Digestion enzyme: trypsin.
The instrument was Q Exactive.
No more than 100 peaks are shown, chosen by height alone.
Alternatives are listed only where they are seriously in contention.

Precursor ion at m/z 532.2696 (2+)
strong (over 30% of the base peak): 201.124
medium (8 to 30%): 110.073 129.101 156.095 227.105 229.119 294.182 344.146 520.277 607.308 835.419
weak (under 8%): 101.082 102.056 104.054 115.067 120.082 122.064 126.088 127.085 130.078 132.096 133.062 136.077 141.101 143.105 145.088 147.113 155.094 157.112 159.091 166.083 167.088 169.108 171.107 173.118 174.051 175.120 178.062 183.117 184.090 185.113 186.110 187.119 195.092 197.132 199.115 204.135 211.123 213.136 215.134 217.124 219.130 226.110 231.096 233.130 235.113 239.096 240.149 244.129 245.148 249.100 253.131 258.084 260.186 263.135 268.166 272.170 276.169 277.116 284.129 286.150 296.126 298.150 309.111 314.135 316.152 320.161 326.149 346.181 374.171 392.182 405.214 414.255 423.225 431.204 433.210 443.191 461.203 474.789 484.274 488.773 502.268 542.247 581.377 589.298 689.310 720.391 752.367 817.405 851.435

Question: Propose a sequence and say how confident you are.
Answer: DIDISPEFK
Match probability: 0.99
Lower-ranked matches: none

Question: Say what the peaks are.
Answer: 201.124: a2 | 520.277: y4 | 294.182: y2 | 835.419: y7 | 229.119: b2 | 129.101: y1-H2O | 607.308: y5 | 227.105: internal-PE | 344.146: b3 | 314.135: internal-SPE | 147.113: y1 | 120.082: F immonium | 374.171: internal-PEF | 720.391: y6 | 102.056: E immonium | 276.169: y2-H2O | 405.214: y3-H2O | 316.152: a3 | 296.126: internal-SPE-H2O | 589.298: y5-H2O | 461.203: internal-SPEF | 423.225: y3 | 502.268: y4-H2O | 817.405: y7-H2O | 277.116: internal-EF

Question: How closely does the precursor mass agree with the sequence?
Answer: Referenced to the computed m/z of 532.2689, the error is +1.2 ppm.

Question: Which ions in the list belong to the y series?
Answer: y1, y2, y3, y4, y5, y6 and y7.

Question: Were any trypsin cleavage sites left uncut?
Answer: No, none.